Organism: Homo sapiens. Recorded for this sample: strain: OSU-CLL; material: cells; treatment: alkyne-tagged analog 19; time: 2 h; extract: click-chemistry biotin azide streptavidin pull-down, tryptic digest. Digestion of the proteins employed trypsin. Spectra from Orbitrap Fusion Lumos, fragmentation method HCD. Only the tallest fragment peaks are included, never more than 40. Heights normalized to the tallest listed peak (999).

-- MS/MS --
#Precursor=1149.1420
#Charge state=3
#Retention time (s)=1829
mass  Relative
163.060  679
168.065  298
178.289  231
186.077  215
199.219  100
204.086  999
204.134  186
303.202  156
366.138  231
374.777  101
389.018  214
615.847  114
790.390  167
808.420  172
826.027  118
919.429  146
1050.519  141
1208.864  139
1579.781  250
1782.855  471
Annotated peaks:
y(2)+	204.134
y(3)+	303.202
y(7)+	808.420
y(9)+	1050.519
b(8)+	919.429
oxonium HexNAc-2H2O	168.065
oxonium HexNAc-H2O	186.077
oxonium HexNAc	204.086
oxonium HexHexNAc	366.138
Y0++	790.390
Y0+	1579.781
Y1+	1782.855
First choice: LTN[Glycan:HexNAc2Hex9]NSNQFQTEVGK selected as M+1
Match probability: 0.90
Modified residues: an N-glycan of composition HexNAc2Hex9 on N3
Chemical formula: C136H222N22O80
Monoisotopic mass: 3443.3980 Da
Matched intensity: 67%
Bond coverage: 5 of 13
Protein: Integrin beta-2 (ITGB2, P05107)
Protein's organism: Homo sapiens
Order not shown by the fragments: L1-S5, N6-Q7, Q9-E11, G13-K14